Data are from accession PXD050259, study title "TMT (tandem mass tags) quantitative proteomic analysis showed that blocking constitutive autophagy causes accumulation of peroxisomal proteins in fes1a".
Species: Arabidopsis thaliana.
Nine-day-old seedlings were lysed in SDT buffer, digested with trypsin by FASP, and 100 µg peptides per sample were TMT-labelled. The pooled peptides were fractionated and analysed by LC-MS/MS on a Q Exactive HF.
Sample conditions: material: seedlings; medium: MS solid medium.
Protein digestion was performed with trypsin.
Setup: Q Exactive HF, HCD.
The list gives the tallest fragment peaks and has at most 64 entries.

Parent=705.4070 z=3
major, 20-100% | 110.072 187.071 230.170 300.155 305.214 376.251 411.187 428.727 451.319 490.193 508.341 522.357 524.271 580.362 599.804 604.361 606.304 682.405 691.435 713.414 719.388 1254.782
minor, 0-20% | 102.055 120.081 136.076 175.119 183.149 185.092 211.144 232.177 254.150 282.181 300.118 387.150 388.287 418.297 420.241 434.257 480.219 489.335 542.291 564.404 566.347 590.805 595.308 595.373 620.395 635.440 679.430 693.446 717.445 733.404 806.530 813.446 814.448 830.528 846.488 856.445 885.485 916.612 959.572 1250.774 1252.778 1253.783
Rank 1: [+304.2071]-N[+0.9840]GEIHLNDPLAIAK[+304.2071]
Confidence in the match: 99%
Not ruled out: none
Mods: a TMTpro tag on the N-terminus, deamidation on N1 and a TMTpro tag on K14; Chemical formula: C82[13C]14H158N20[15N]4O28; Error: -1.7 ppm; Backbone bonds with an ion: 9 of 13
Peaks accounted for: [(102.055, "immonium E"), (110.072, "immonium H"), (282.181, "internal-PLA"), (300.155, "internal-GEI"), (305.214, "cleaved tag"), (420.241, "b1"), (428.727, "b5++"), (451.319, "y1"), (480.219, "internal-HLND"), (522.357, "y2"), (542.291, "b7++"), (599.804, "b8++"), (606.304, "b3"), (635.440, "y3"), (719.388, "b4"), (856.445, "b5"), (916.612, "y6")]